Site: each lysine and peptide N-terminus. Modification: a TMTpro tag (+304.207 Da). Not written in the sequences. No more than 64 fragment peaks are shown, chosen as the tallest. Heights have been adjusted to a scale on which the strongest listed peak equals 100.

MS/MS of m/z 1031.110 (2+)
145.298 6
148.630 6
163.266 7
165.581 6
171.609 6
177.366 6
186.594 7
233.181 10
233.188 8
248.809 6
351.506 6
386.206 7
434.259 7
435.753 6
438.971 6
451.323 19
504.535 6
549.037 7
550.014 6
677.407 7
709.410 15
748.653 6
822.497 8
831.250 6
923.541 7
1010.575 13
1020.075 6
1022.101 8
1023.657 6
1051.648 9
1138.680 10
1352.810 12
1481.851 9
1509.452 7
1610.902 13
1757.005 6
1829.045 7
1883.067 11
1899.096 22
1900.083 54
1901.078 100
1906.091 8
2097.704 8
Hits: {"EANKSTIEEK": "99%"}
PTMs: only the fixed ones
Chemical formula: C71[13C]21H156N16[15N]6O29
Calculated mass: 2060.1935 Da
Intensity explained: 28%
Backbone bonds with an ion: 7 of 9
Taxon: Mus musculus
Measured neutral mass: 2060.205 Da
Ions assigned: 434.259 (b1); 451.323 (y1); 709.410 (y3); 822.497 (y4); 923.541 (y5); 1010.575 (y6); 1022.101 (precursor-H2O++); 1023.657 (a4); 1051.648 (b4); 1138.680 (b5); 1352.810 (b7); 1481.851 (b8); 1610.902 (b9)

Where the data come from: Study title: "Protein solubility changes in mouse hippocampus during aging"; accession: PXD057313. In terms of species, the sample is from Mus musculus. Sample details: run type: fraction series; material: hippocampus; fraction: 40. Proteins were digested with trypsin. Mass spectrometer: Orbitrap Exploris 480. Fragmentation method: HCD.